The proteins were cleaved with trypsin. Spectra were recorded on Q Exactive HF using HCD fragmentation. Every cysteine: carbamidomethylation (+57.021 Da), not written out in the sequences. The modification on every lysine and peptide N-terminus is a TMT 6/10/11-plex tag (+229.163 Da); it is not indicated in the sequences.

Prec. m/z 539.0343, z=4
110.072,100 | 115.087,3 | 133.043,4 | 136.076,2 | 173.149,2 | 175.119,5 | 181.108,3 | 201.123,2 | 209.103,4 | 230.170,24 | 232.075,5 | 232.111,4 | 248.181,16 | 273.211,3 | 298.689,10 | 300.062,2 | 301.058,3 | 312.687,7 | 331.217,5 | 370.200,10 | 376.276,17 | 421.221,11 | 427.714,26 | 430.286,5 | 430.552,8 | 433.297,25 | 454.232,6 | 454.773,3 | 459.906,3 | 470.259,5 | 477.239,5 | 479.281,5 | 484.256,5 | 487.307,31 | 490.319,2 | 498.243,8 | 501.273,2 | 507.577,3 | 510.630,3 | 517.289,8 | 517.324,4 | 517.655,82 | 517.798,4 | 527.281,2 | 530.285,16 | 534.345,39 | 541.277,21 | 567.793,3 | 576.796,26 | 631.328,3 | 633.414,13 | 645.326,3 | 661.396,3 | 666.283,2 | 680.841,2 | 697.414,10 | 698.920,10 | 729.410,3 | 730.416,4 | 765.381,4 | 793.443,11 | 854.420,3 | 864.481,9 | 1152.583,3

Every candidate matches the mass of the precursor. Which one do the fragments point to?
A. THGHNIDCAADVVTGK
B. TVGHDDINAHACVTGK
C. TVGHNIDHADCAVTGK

The peptide is TVGHDDINAHACVTGK (B).

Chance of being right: 99%
Fragment annotation: 110.072 = imm(H); 133.043 = imm(C(cam)); 181.108 = int. AH-CO; 201.123 = int. VT; 209.103 = int. AH; 230.170 = tag ion; 232.075 = int. AC; 312.687 = b4^2; 331.217 = b1; 370.200 = b5^2; 376.276 = y1; 427.714 = b6^2; 430.286 = b2; 430.552 = b10^3; 433.297 = y2; 454.232 = b11^3; 484.256 = b7^2; 487.307 = b3; 501.273 = y7^2; 507.577 = b12^3; 534.345 = y3; 541.277 = b8^2; 567.793 = b9-H2O^2; 576.796 = b9^2; 633.414 = y4; 645.326 = b10^2; 680.841 = b11^2; 765.381 = y12^2; 793.443 = y5; 854.420 = b6; 864.481 = y6; 1152.583 = b9